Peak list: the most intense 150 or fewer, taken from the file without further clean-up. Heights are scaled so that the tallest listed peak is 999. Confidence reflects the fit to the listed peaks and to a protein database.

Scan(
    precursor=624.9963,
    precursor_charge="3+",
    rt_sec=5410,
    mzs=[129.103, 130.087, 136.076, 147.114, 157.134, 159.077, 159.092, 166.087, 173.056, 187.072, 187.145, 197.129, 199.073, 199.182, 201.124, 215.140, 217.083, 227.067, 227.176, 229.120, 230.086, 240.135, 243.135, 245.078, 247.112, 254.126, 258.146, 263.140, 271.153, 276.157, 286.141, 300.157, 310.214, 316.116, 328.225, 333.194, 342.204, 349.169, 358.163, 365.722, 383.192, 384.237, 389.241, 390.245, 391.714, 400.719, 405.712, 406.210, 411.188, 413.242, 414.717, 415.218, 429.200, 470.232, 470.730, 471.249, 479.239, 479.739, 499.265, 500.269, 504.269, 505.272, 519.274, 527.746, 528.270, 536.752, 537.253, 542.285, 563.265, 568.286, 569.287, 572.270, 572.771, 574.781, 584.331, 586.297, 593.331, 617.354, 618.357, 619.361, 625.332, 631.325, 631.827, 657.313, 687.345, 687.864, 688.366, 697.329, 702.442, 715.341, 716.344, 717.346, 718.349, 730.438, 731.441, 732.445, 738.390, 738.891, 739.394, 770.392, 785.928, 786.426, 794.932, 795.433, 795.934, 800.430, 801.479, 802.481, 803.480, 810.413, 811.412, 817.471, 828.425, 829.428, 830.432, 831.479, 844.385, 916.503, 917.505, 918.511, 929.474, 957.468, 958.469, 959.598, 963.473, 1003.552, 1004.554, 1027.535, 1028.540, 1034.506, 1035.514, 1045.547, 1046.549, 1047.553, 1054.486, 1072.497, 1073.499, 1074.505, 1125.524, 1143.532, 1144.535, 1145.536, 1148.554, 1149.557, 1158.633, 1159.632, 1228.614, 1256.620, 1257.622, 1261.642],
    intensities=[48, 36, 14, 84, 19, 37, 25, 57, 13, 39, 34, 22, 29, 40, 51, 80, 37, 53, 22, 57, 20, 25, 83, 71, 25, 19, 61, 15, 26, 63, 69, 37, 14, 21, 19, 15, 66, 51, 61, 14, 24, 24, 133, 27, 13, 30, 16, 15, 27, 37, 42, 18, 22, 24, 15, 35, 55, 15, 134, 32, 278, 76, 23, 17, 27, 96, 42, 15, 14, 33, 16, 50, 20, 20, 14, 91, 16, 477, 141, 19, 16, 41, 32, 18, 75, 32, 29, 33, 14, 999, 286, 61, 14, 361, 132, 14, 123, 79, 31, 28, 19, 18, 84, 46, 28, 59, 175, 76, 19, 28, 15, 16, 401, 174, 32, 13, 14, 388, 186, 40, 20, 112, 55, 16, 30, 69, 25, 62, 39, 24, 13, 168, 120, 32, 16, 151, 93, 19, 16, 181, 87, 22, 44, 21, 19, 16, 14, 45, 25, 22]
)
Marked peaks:
- 147.114: y1
- 276.157: y2
- 389.241: y3
- 504.269: y4
- 617.354: y5
- 730.438: y6
- 365.722: y6²⁺
- 801.479: y7
- 916.503: y8
- 1045.547: y9
- 1158.633: y10
- 271.153: b2
- 384.237: b3
- 499.265: b4
- 586.297: b5
- 715.341: b6
- 828.425: b7
- 414.717: b7²⁺
- 957.468: b8
- 479.239: b8²⁺
- 1072.497: b9
- 536.752: b9²⁺
- 1143.532: b10
- 572.270: b10²⁺
- 1256.620: b11
- 129.103: y1-H2O
- 130.087: y1-NH3
- 258.146: y2-H2O
- 1027.535: y9-H2O
- 254.126: b2-NH3
- 568.286: b5-H2O
- 697.329: b6-H2O
- 349.169: b6-H2O²⁺
- 810.413: b7-H2O
- 405.712: b7-H2O²⁺
- 470.232: b8-H2O²⁺
- 1054.486: b9-H2O
- 527.746: b9-H2O²⁺
- 1125.524: b10-H2O
- 563.265: b10-H2O²⁺
- 687.345: a6
- 800.430: a7
- 929.474: a8
- 159.077: int(DA-CO)
- 187.072: int(DA)
- 199.073: int(SE-H2O)
- 199.182: int(LI-CO)
- 201.124: int(LN(deam)-CO)
- 215.140: int(EL-CO)
- 217.083: int(SE)
- 227.067: int(ED-H2O)
- 227.176: int(LI)
- 229.120: int(LN(deam))
- 243.135: int(EL)
- 245.078: int(ED)
- 300.157: int(DAL)
- 316.116: int(EDA)
- 342.204: int(LID)
- 358.163: int(LED)
- 413.242: int(DALI)
- 429.200: int(LEDA)
- 471.249: int(IDLE)
- 390.245: y3+i
- 406.210: b7-H2O²⁺+i
- 415.218: b7²⁺+i
- 470.730: b8-H2O²⁺+i
- 479.739: b8²⁺+i
- 500.269: b4+i
- 505.272: y4+i
- 537.253: b9²⁺+i
- 569.287: b5-H2O+i
- 572.771: b10²⁺+i
- 618.357: y5+i
- 619.361: y5+2i
- 716.344: b6+i
- 717.346: b6+2i
- 718.349: b6+3i
- 731.441: y6+i
- 732.445: y6+2i
- 802.481: y7+i
- 803.480: y7+2i
- 811.412: b7-H2O+i
- 829.428: b7+i
- 830.432: b7+2i
- 917.505: y8+i
- 918.511: y8+2i
- 958.469: b8+i
- 1028.540: y9-H2O+i
- 1046.549: y9+i
- 1047.553: y9+2i
- 1073.499: b9+i
- 1074.505: b9+2i
- 1144.535: b10+i
- 1145.536: b10+2i
- 1159.632: y10+i
- 1257.622: b11+i
Ranking:
- NRLN(deam)SELEDALIDLEK (confidence 0.98)
Modified residues: deamidation on N4 | Calculated monoisotopic mass: 1871.9476 Da | Error: +10.4 ppm | Bonds covered: 14 of 15

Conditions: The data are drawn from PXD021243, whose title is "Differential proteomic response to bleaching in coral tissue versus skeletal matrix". Inner skeleton pieces sonicated in urea/bicarbonate, reduced with TCEP, alkylated with iodoacetamide, trypsin digested, desalted on spin columns; label-free nanoLC-MS/MS on a fused silica capillary column with Q Exactive Plus. Sample details: organism: Montipora capitata; material: skeletal matrix; treatment: non-bleached. The proteins had been digested by trypsin. Fragmentation mode: HCD.